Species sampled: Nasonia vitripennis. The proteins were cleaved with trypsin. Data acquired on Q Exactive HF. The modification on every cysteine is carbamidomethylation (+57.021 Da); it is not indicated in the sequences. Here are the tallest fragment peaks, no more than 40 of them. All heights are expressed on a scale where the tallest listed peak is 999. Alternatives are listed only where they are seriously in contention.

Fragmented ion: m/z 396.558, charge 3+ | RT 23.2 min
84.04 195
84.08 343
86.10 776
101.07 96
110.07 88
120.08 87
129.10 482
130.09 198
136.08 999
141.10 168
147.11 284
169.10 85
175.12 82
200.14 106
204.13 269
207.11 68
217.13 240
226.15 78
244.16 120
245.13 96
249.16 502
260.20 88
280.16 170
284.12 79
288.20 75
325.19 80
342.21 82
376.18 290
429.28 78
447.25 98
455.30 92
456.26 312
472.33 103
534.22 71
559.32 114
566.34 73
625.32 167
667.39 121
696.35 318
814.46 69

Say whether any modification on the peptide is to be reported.
No, none to report.

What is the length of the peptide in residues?
The peptide has 10 residues.

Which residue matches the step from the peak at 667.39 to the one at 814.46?
The spacing comes out at 147.07. That corresponds to phenylalanine (F), residue mass 147.07.

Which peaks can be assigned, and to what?
84.08: Imm-K-NH3; 86.10: Imm-L/I; 110.07: Imm-H; 120.08: Imm-F; 129.10: y1-H2O; 130.09: y1-NH3; 136.08: Imm-Y; 147.11: y1; 217.13: int. PF-CO; 226.15: y2-H2O; 244.16: y2; 245.13: int. PF; 249.16: a2; 429.28: y4; 447.25: y8-H2O++; 456.26: y8++; 566.34: y5; 667.39: y6; 814.46: y7

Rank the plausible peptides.
YLPFTHGKPK [0.99]
Looks chimeric with: PADSYLK, charge 2, m/z 397.21; its peaks: 169.10: b2; 260.20: y2; 284.12: b3; 534.22: b5; 625.32: y5; 696.35: y6